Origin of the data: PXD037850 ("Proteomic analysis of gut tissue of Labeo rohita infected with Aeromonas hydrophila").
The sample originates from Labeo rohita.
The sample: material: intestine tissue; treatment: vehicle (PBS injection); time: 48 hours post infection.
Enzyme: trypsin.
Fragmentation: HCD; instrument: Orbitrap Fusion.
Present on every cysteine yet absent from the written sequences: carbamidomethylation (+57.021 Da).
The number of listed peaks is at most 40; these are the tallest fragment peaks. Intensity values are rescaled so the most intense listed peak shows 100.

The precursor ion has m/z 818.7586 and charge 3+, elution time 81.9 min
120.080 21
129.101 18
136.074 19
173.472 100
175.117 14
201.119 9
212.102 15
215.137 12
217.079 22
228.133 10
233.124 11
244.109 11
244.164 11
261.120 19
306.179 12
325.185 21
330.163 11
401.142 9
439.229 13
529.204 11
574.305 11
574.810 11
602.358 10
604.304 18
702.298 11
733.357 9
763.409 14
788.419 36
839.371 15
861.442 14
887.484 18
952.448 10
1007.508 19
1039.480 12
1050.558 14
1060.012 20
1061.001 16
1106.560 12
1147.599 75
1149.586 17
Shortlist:
1. SEISQPVQNPNLPYVGEISGGLR: 90%
Modifications: none; Monoisotopic mass: 2453.2551 Da; Matched intensity: 39%; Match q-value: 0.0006; Protein: Galectin-4 (H4Q32_014152, A0ABQ8LTT7); Organism: Labeo rohita; Neutral mass: 2453.254 Da
Annotation:
120.080 21 ?
129.101 18 ?
136.074 19 Imm-Y
173.472 100 ?
175.117 14 y1
201.119 9 ?
212.102 15 ?
215.137 12 ?
217.079 22 b2
228.133 10 internal GGL
233.124 11 ?
244.109 11 ?
244.164 11 ?
261.120 19 ?
306.179 12 ?
325.185 21 internal QPV
330.163 11 b3
401.142 9 ?
439.229 13 internal PVQN
529.204 11 ?
574.305 11 y11++
574.810 11 y11++ 13C
602.358 10 y6
604.304 18 ?
702.298 11 ?
733.357 9 ?
763.409 14 ?
788.419 36 y8
839.371 15 ?
861.442 14 ?
887.484 18 y9
952.448 10 ?
1007.508 19 ?
1039.480 12 ?
1050.558 14 y10
1060.012 20 ?
1061.001 16 ?
1106.560 12 ?
1147.599 75 y11
1149.586 17 ?